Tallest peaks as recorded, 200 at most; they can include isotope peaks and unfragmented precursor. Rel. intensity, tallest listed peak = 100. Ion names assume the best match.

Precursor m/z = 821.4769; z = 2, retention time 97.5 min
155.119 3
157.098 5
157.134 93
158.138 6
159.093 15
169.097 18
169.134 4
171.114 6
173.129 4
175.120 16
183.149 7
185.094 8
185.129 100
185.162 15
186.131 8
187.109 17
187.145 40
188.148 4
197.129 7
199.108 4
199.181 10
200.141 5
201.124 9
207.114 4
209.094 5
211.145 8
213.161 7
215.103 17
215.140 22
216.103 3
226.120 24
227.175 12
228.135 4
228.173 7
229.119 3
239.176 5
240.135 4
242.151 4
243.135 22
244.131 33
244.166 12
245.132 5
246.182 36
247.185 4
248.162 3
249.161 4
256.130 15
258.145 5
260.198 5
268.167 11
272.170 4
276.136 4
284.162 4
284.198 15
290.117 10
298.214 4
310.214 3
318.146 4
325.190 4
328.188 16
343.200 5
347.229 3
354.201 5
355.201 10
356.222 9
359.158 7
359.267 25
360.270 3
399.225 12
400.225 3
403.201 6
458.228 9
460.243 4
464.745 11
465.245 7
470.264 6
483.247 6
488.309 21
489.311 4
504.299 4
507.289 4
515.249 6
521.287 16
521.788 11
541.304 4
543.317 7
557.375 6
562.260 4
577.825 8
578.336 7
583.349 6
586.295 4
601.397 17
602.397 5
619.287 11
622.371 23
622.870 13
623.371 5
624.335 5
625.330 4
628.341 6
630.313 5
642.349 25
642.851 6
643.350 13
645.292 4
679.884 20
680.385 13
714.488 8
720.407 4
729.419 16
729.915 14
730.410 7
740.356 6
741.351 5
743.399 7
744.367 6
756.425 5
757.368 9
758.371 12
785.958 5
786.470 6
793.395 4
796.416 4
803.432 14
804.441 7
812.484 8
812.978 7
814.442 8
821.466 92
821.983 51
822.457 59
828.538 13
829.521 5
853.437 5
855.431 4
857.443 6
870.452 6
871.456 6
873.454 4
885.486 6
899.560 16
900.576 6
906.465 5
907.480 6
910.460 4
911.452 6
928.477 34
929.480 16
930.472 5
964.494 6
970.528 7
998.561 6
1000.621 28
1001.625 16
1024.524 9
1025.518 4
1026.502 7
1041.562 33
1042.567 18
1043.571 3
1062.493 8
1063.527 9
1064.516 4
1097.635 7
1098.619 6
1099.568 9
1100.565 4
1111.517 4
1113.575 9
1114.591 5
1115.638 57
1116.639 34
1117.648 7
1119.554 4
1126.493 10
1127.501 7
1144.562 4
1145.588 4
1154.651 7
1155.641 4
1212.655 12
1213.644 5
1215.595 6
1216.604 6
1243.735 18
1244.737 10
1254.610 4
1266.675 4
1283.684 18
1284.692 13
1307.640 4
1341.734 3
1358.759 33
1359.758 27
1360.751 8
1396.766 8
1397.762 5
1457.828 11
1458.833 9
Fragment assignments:
246.182 y2 +VK
359.267 y3 +L
488.309 y4 +E
601.397 y5 +L
714.488 y6 +I
899.560 y8 +AN
1000.621 y9 +T
1115.638 y10 +D
1243.735 y11 +K
622.371 y11^2+
1358.759 y12 +D
679.884 y12^2+
1457.828 y13 +V
729.419 y13^2+
785.958 y14^2+ +L
185.129 b2 +AL
284.198 b3 +V
399.225 b4 +D
642.349 b6 +KD
743.399 b7 +T
814.442 b8 +A
928.477 b9 +N
464.745 b9^2+
1041.562 b10 +I
521.287 b10^2+
1154.651 b11 +L
577.825 b11^2+
1283.684 b12 +E
1396.766 b13 +L
228.173 y2-18
1097.635 y10-18
1098.619 y10-17
1341.734 y12-17
720.407 y13-18^2+
624.335 b6-18
625.330 b6-17
796.416 b8-18
910.460 b9-18
911.452 b9-17
1024.524 b10-17
1266.675 b12-17
157.134 a2
812.484 prec-18^2+
187.109 int(VD-28)
199.181 int(IL-28)
200.141 int(NI-28)
213.161 int(LV)
215.103 int(VD)
215.140 int(LE-28)
227.175 int(IL)
228.135 int(NI)
243.135 int(LE)
244.131 int(DK)
328.188 int(LVD)
343.200 int(VDK)
356.222 int(ILE)
359.158 int(DKD)
458.228 int(VDKD)
470.264 int(NILE)
158.138 a2 13C
186.131 b2 13C
245.132 int(DK) 13C
247.185 y2 13C
360.270 y3 13C
400.225 b4 13C
465.245 b9^2+ 13C
489.311 y4 13C
521.788 b10^2+ 13C
602.397 y5 13C
622.870 y11^2+ 13C
623.371 y11^2+ 13C2
643.350 b6 13C
680.385 y12^2+ 13C
729.915 y13^2+ 13C
812.978 prec-18^2+ 13C
929.480 b9 13C
1001.625 y9 13C
1042.567 b10 13C
1043.571 b10 13C2
1116.639 y10 13C
1117.648 y10 13C2
1244.737 y11 13C
1284.692 b12 13C
1359.758 y12 13C
1360.751 y12 13C2
1397.762 b13 13C
1458.833 y13 13C
Top hit: ALVDKDTANILELVK
Confidence: almost certain
Mods: none; Chemical formula: C73H128N18O24; Precursor mass error: +2.7 ppm; Share of listed intensity explained: 58%; Bonds covered: 13 of 14; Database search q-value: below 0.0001; Precursor neutral mass: 1640.939 Da; Order not fixed by the main ion series: V14-K15

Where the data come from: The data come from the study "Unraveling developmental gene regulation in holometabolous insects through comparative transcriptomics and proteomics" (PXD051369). organism=Bombyx mori. Conditions of this sample: material: whole animal; time: pupa, day 3 post-pupation; stage: pupa. Enzyme: trypsin. MS instrument: Orbitrap Exploris 480 | fragmentation: HCD.